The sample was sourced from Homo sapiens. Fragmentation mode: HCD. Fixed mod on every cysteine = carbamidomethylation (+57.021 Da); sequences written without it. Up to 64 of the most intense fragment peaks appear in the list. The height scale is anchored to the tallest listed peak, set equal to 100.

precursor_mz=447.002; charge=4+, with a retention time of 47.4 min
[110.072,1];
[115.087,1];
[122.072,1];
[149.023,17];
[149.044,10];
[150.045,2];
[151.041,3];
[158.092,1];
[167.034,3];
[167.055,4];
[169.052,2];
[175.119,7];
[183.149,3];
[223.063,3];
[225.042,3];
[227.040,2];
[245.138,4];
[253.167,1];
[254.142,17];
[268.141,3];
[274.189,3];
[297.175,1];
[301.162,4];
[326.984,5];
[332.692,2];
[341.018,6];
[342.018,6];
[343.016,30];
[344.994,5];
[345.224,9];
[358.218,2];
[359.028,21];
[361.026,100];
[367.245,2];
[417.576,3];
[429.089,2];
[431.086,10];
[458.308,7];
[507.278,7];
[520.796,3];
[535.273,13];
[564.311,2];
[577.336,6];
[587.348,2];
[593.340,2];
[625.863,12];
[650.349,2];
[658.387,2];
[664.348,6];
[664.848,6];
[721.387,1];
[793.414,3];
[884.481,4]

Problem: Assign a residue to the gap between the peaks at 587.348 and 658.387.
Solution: For a gap of 71.039, the match is alanine (A), with residue mass 71.037.

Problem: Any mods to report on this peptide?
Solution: None to report.

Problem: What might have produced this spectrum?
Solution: GSRPHPLRPEAELAVR (99%)

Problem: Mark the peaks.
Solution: b5 535.273; y11 2+ 625.863; y3 345.224; y4 458.308; y1 175.119; a5 507.278; y10 2+ 577.336; b12 2+ iso1 664.848; b12 2+ 664.348; y8 884.481; b3 301.162; y11 3+ 417.576; y2 274.189; y9 2+ 520.796; b5 2+ 268.141; internal-PLRPE 593.340; internal-PLR 367.245; y5 587.348; b10 2+ 564.311; y6 658.387; y1-NH3 158.092; imm. H 110.072

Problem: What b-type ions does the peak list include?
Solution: b3, b5, b10 and b12.